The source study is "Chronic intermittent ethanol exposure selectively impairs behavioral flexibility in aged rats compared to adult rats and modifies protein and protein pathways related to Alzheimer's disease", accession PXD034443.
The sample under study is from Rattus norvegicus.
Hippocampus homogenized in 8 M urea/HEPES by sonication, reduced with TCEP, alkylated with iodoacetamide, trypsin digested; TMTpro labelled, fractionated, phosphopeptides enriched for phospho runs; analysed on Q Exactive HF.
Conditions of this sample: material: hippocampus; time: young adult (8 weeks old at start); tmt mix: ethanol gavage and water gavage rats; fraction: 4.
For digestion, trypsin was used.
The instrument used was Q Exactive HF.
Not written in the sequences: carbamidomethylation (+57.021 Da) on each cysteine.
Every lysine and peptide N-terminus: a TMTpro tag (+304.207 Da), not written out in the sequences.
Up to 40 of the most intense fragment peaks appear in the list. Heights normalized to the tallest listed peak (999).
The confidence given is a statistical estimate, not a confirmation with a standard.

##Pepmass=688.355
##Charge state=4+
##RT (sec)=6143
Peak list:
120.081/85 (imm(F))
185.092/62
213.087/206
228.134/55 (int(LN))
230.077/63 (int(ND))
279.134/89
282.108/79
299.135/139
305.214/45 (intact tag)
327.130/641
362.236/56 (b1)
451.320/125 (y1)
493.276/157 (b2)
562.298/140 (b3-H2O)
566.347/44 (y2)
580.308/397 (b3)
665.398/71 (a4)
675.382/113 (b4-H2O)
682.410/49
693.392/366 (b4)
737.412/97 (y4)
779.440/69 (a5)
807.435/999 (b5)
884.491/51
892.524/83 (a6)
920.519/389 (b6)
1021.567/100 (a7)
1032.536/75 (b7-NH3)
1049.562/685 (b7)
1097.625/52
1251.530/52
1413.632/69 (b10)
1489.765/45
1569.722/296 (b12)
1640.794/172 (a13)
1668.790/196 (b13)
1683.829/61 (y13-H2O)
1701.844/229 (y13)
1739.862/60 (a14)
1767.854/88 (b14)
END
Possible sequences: {"GMSLNLEPDNVGVVVFGNDK and a calcium ion in place of two protons (+37.947 Da), position not fixed by the fragments": "fairly confident"}